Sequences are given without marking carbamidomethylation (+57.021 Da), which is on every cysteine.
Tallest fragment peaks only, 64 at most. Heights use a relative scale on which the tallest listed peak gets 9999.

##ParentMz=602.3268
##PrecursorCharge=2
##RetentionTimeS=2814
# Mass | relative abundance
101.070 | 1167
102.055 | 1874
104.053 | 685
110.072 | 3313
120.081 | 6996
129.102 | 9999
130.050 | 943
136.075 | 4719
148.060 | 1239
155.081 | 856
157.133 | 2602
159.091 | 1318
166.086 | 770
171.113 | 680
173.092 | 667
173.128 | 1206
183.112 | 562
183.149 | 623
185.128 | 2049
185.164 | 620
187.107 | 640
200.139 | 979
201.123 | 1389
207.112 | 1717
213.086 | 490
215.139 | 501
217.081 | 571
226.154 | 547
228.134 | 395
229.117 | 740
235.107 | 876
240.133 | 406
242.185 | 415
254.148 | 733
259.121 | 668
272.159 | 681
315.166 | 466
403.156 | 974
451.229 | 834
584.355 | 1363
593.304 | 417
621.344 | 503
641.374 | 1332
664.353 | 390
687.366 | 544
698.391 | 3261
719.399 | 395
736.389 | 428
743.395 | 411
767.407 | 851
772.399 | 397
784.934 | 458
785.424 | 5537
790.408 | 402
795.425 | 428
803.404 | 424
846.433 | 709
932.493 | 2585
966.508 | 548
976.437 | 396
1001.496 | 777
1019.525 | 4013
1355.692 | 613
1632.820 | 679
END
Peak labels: 584.36 -> y6, 641.37 -> y7 +G, 698.39 -> y8 +G, 785.42 -> y9 +S, 932.49 -> y10 +F, 1019.53 -> y11 +S, 185.13 -> b2 +AL, 272.16 -> b3 +S, 767.41 -> y9-H2O, 254.15 -> b3-H2O, 157.13 -> a2, 120.08 -> immonium F
Candidate: ALSFSGGPGALRA
Conf.: 0.99
Calculated monoisotopic mass: 1202.6408 Da
Intensity explained: 38%
Backbone bonds with an ion: 6 of 12
Order not shown by the fragments: A1-L2, P8-A13

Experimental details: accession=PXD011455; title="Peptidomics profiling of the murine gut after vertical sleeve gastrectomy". This one is from Mus musculus. Sample conditions: extract: 80% acetonitrile supernatant, HLB solid phase extraction, reduced and alkylated peptides. Which protease was used? None; the peptides were measured undigested. Spectra from Q Exactive.